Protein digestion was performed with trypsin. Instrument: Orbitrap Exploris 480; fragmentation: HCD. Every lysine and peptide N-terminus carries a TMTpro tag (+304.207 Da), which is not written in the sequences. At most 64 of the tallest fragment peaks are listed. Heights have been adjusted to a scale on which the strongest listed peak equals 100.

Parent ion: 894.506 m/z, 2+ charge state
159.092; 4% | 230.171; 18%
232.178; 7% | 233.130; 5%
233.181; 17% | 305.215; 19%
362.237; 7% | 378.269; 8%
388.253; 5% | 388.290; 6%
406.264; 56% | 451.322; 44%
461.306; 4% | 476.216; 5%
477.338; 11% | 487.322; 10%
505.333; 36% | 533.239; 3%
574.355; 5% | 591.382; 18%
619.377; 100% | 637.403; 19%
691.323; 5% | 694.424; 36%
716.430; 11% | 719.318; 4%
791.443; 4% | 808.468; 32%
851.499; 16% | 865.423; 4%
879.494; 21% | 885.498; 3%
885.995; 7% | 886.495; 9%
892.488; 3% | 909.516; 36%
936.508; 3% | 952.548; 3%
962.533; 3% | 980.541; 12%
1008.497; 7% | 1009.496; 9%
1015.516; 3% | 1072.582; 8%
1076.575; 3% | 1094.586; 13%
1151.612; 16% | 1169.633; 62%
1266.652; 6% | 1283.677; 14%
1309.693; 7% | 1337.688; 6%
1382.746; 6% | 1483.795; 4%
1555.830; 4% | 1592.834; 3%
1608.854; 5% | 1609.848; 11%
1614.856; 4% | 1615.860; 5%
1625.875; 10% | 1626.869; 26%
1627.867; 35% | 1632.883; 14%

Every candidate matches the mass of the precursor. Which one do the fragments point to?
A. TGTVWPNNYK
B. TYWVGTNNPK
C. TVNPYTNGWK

Selected: C, TVNPYTNGWK. The counts of b and y ions that match are 4 for A, 4 for B and 18 for C.

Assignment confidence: confident, 99%
Identified fragments: [(159.092, "Imm-W"), (305.215, "whole tag"), (378.269, "a1"), (406.264, "b1"), (451.322, "y1"), (476.216, "int. NPYT"), (477.338, "a2"), (487.322, "b2-H2O"), (505.333, "b2"), (533.239, "int. PYTNG"), (591.382, "a3"), (619.377, "b3"), (637.403, "y2"), (694.424, "y3"), (716.430, "b4"), (719.318, "int. PYTNGW"), (791.443, "y4-NH3"), (808.468, "y4"), (851.499, "a5"), (879.494, "b5"), (885.498, "precursor-H2O^2+"), (885.995, "precursor-NH3^2+"), (886.495, "precursor-NH3^2+ 13C"), (892.488, "y5-NH3"), (909.516, "y5"), (952.548, "a6"), (962.533, "b6-H2O"), (980.541, "b6"), (1072.582, "y6"), (1076.575, "b7-H2O"), (1094.586, "b7"), (1151.612, "b8"), (1169.633, "y7"), (1266.652, "y8-NH3"), (1283.677, "y8"), (1309.693, "a9"), (1337.688, "b9"), (1382.746, "y9")]